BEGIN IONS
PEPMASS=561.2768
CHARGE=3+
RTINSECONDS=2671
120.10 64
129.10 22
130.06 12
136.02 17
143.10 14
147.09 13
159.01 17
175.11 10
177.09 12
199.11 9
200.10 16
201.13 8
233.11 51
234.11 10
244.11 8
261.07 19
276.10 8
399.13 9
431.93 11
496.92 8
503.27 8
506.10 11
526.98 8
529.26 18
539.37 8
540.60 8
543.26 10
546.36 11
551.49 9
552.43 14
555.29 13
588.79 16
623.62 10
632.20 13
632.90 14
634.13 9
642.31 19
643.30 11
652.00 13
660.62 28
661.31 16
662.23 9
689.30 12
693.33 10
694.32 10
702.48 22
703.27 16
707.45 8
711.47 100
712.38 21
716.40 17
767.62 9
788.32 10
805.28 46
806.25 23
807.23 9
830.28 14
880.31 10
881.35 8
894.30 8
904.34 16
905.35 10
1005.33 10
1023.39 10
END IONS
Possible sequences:
1. FLTGSGNTVYLH(+57.02)C(+57.02)R (confidence 90%)
Formula: C73H112N22O22S | Intensity explained: 47% | Bonds covered: 9 of 13 | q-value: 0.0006 | Protein match: ZP domain-containing protein (A0A913X4J0) | Protein positions: 252-265 | Species: Exaiptasia diaphana
Labelled peaks: 175.11 y1 +R, 529.26 y3 +H(+57.02)C(+57.02), 642.31 y4 +L, 805.28 y5 +Y, 904.34 y6 +V, 1005.33 y7 +T, 503.27 y7^2, 588.79 y9^2 +GN, 632.20 y10^2 +S, 711.47 y12^2 +TG, 261.07 b2 +FL, 506.10 b5 +TGS, 788.32 y5-NH3, 233.11 a2, 555.29 prec-H2O^3, 120.10 Imm-F, 136.02 Imm-Y, 806.25 y5 isotope, 905.35 y6 isotope

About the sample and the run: Species of origin: Exaiptasia diaphana. Sample details: material: host tissue fraction (symbionts removed). Enzymatic digestion was performed using trypsin. Instrument: Orbitrap Fusion Lumos; fragmentation: HCD. Low-resolution MS/MS; allow 0.5 m/z on fragment masses.